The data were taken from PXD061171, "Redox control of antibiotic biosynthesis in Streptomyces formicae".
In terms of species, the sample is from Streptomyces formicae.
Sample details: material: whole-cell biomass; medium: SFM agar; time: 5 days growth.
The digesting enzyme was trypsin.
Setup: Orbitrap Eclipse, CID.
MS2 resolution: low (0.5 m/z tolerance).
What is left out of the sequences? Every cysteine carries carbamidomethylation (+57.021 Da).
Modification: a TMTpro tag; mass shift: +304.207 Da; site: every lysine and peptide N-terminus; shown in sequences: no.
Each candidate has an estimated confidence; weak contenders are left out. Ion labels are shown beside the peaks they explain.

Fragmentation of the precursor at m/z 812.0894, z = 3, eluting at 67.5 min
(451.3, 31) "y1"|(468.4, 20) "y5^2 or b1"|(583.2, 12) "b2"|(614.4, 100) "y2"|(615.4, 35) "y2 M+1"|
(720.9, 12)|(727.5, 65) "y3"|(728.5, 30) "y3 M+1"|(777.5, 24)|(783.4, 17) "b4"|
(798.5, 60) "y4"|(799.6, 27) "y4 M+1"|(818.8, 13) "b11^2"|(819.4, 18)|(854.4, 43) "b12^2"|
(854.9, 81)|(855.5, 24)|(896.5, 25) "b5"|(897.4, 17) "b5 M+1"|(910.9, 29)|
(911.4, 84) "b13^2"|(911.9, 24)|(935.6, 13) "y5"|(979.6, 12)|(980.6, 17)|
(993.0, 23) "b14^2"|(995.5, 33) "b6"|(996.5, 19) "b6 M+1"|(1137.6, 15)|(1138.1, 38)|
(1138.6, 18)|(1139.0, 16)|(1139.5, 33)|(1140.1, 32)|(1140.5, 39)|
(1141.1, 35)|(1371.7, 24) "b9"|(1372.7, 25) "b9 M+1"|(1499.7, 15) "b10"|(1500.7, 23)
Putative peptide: YDEALVTCDQHAIYK
Confidence in the match: 0.99
Explained intensity: 60%
Protein match: Glutamine synthetase family protein in hypothetical Actinobacterial gene cluster (KY5_1408c, A0A291Q4K0)
Organism: Streptomyces formicae
Measured neutral mass: 2433.246 Da
Order not fixed by the main ion series: Y1-D2, E3-A4, T7-D9